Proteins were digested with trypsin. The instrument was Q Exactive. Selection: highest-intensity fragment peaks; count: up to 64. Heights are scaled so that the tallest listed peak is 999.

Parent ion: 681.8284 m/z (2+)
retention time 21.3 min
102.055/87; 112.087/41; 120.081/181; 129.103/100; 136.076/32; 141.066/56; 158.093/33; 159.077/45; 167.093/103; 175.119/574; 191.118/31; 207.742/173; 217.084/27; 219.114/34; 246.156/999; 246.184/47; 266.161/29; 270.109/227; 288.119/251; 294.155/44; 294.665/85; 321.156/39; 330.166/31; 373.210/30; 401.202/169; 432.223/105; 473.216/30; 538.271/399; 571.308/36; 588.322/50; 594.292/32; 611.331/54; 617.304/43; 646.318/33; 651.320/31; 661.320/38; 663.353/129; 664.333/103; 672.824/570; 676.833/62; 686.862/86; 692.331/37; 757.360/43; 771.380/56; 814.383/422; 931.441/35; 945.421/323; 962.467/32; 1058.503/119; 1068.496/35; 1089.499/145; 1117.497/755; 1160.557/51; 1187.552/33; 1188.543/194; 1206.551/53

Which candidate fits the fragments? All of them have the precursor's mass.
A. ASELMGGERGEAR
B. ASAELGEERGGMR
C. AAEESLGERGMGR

A. b and y ion matches: 12 for A, 4 for B and 4 for C.

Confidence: confident
Annotation:
- y2, 246.156
- b11, 1117.497
- y1, 175.119
- parent-H2O++, 672.824
- y8-NH3, 814.383
- y10++, 538.271
- y9-NH3, 945.421
- b3, 288.119
- b3-H2O, 270.109
- b12, 1188.543
- b4, 401.202
- a11, 1089.499
- y10-NH3, 1058.503
- y4, 432.223
- imm E, 102.055
- b2-H2O, 141.066
- y5, 588.322
- b2, 159.077
- y7-NH3, 757.360
- imm R-NH3, 112.087
- b9, 931.441
- y12++, 646.318
- y1-NH3, 158.093
- y11-NH3, 1187.552
- int. SEL, 330.166
- a4, 373.210
- y9-NH3++, 473.216
- int. SE, 217.084